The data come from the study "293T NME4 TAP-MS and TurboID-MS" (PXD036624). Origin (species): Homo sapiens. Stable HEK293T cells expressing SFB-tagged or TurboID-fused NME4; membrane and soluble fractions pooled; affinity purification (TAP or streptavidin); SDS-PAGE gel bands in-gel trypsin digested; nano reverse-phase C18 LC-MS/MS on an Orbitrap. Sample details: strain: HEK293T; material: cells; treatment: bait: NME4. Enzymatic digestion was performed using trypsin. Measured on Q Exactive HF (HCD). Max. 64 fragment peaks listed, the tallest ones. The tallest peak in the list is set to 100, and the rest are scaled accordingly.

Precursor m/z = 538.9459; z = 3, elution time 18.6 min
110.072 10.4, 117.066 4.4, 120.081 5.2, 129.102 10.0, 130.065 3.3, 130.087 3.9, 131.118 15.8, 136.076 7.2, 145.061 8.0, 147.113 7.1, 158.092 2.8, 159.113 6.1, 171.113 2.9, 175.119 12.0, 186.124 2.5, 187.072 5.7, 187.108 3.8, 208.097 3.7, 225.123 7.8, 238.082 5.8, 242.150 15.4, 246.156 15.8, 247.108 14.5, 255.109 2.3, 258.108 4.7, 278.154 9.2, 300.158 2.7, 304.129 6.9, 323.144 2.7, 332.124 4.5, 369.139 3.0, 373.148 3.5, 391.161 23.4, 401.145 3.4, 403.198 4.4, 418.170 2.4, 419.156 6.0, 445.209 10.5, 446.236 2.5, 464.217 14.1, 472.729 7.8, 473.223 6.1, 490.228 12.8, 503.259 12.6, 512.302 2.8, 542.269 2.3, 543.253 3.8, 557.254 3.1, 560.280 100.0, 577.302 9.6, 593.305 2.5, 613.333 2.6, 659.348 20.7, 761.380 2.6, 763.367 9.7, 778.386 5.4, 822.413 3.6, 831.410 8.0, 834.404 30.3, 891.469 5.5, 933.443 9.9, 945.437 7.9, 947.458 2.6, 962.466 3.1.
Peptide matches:
1. IDQEGKIPDETLEK (confidence 55%)
Neutral mass: 1613.816 Da
Peak assignments:
y1-H2O	129.102
y1-NH3	130.087
y1	147.113
y7	831.410